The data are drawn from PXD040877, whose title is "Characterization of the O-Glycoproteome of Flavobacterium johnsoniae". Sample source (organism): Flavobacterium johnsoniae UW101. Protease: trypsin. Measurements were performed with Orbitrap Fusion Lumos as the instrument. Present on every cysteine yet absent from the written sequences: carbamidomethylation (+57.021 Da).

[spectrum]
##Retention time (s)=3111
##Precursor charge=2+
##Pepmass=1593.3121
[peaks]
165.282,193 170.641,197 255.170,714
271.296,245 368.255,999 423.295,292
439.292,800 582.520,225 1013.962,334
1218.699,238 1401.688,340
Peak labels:
y_12: 1401.688
b_2: 255.170
b_3: 368.255
b_4: 439.292
Peptide candidates:
- (ac)-VLIALPACPSAAGSGYLTPTEGINAMHYLR [0.40]